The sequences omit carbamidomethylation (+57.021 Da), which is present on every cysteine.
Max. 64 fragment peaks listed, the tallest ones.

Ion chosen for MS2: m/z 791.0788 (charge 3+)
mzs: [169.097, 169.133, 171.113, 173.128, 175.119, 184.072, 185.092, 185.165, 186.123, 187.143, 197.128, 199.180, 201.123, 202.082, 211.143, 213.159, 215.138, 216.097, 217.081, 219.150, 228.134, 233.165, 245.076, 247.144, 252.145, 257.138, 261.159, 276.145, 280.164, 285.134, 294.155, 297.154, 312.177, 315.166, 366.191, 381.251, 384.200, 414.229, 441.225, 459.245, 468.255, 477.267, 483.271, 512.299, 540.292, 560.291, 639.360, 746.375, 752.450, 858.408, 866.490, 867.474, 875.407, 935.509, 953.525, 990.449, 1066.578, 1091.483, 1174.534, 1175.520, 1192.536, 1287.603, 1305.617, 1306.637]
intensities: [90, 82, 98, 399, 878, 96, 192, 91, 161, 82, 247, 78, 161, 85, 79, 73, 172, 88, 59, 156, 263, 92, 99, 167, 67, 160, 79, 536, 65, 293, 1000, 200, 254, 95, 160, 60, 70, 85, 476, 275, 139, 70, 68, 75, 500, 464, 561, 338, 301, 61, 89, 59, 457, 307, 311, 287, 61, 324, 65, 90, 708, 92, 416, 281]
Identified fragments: 175.119 = y1+, 312.177 = y2+, 459.245 = y3+, 560.291 = y4+, 746.375 = y5+, 875.407 = y6+, 990.449 = y7+, 1091.483 = y8+, 1192.536 = y9+, 1305.617 = y10+, 294.155 = b3+, 441.225 = b4+, 540.292 = b5+, 639.360 = b6+, 752.450 = b7+, 866.490 = b8+, 953.525 = b9+, 477.267 = b9++, 1174.534 = y9-H2O+, 1175.520 = y9-NH3+, 1287.603 = y10-H2O+, 858.408 = y14-NH3++, 276.145 = b3-H2O+, 935.509 = b9-H2O+, 468.255 = b9-H2O++, 512.299 = a5+, 173.128 = SI-CO internal, 184.072 = NS-H2O internal, 185.165 = VL-CO internal, 187.143 = LT-CO internal, 197.128 = LT-H2O internal, 201.123 = SI internal, 202.082 = NS internal, 213.159 = VL internal, 215.138 = LT internal, 217.081 = TD internal, 219.150 = FV-CO internal, 228.134 = LN internal, 245.076 = DE internal, 247.144 = FV internal, 257.138 = HF-CO internal, 285.134 = HF internal, 297.154 = LNS-H2O internal, 315.166 = LNS internal, 384.200 = VHF internal, 483.271 = VHFV internal
Sequence: GVHFVVLNSILTTDEWTFHR
Probability correct: 99%
Modifications: none | Error: +1.1 ppm | Matched intensity: 87% | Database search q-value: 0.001 | Measured neutral mass: 2370.215 Da | Order not shown by the fragments: G1-H3

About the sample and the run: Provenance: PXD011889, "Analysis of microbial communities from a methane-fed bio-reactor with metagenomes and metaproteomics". Experimental condition: organism: bioreactor microbial community (Methylocystis, Pseudoxanthomonas, Meiothermus); treatment: methane with selenate as electron acceptor. Proteolysis: trypsin. Measured on Q Exactive Plus (HCD).